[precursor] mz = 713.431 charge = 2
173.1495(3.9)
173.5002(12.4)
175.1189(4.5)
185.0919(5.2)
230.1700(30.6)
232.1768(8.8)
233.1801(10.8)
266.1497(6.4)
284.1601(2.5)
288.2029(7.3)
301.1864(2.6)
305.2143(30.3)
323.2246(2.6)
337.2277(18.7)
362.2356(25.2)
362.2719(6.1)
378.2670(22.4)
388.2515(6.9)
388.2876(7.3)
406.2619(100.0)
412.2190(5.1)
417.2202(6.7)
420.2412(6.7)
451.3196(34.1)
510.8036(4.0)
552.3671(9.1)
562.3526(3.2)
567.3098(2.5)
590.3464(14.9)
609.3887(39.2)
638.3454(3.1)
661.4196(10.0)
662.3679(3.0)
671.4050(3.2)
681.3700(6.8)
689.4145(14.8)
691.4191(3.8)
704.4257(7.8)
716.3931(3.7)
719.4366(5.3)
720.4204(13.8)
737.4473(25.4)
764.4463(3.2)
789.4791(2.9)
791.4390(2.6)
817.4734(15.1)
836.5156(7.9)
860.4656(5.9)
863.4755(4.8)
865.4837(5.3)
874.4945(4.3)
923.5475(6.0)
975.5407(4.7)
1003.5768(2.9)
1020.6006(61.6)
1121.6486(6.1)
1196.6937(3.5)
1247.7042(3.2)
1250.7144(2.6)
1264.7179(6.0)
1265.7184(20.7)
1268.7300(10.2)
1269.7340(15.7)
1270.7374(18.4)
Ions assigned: 451.3196 is y(1) +K(tmtpro), 552.3671 is y(2) +T, 609.3887 is y(3) +G, 737.4473 is y(4) +Q, 836.5156 is y(5) +V, 923.5475 is y(6) +S, 1020.6006 is y(7) +P, 510.8036 is y(7)++, 406.2619 is b(1) +(tmtpro)-T, 590.3464 is b(3) +PS, 689.4145 is b(4) +V, 817.4734 is b(5) +Q, 874.4945 is b(6) +G, 975.5407 is b(7) +T, 719.4366 is y(4)-H2O, 720.4204 is y(4)-NH3, 1003.5768 is y(7)-NH3, 671.4050 is b(4)-H2O, 378.2670 is a(1), 562.3526 is a(3), 661.4196 is a(4), 789.4791 is a(5), 704.4257 is p-H2O++, 185.0919 is internal-PS, 266.1497 is internal-PSV-H2O, 284.1601 is internal-PSV, 412.2190 is internal-PSVQ, 305.2143 is cleaved tag
ID: (tmtpro)-TPSVQGTK(tmtpro)
Reliability: 0.99
Calculated mass: 1424.8484 Da
Matched intensity: 61%
Bond coverage: 7 of 7
Organism: Rattus norvegicus
Order taken from the database: none

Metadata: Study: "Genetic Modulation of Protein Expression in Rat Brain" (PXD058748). The sample analysed here came from Rattus norvegicus. Recorded for this sample: material: whole brain. For digestion, trypsin was used. Measured on Orbitrap Fusion (HCD).